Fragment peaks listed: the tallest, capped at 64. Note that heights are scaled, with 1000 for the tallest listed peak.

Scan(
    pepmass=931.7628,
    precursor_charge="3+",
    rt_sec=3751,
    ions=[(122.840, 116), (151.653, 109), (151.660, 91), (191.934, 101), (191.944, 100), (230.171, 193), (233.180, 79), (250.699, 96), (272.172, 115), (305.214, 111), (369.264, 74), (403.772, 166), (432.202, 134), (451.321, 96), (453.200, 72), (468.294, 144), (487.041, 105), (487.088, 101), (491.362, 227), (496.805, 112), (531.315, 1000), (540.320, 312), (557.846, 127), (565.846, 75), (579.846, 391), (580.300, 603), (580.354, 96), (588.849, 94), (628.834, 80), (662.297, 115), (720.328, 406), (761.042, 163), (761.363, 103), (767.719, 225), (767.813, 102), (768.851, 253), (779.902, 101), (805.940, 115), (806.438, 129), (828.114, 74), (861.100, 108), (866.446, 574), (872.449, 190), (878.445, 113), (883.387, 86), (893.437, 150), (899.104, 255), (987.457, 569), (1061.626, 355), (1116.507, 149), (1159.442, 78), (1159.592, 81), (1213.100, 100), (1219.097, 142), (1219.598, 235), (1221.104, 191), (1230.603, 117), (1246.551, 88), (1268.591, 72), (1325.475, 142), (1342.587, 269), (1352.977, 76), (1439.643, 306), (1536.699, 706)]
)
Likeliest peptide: [+304.2071]-K[+304.2071]S[+79.9663]EGS[+79.9663]PPPEEPEVTEC[+57.0215]PR
Assignment confidence: 0.99
Also possible: none
Modified residues: a TMTpro tag on the N-terminus, a TMTpro tag on K1, phosphorylation on S2, phosphorylation on S5 and carbamidomethylation on C16
Monoisotopic mass: 2792.2626 Da
Precursor error: +1.4 ppm
Intensity explained: 40%
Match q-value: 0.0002
Species: Mus musculus
Order not shown by the fragments: S2-S5, P8-E9, P11-E12, T14-E15, P17-R18
Marked peaks:
  1536.699 y13
  580.300 b5-H3PO4++
  987.457 y8
  720.328 y12++
  1439.643 y12
  1342.587 y11
  899.104 precursor-H3PO4+++
  768.851 y13++
  403.772 b2-H3PO4++
  1116.507 y9
  468.294 b3-H3PO4++
  432.202 y3
  272.172 y2
  662.297 y5
  496.805 b4-H3PO4++
  305.214 tag ion
  761.363 y6
  1159.592 b5-H3PO4
  628.834 b6-H3PO4++
  369.264 b1++
  453.200 int PPEE

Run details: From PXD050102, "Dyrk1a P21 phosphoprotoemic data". organism=Mus musculus. The study characterises knock-in mice carrying a human autism-linked Dyrk1a frameshift mutation (I48K) and tests whether early chronic lithium treatment rescues their phenotypes. Whole-brain phospho-proteomes were compared between wild-type and mutant mice, vehicle- or lithium-treated, at postnatal day 21. Only two fraction runs are deposited, so each run likely holds several conditions. Protein digestion was performed with trypsin. The peptide ions were fragmented by HCD; the mass spectrometer was Orbitrap Fusion.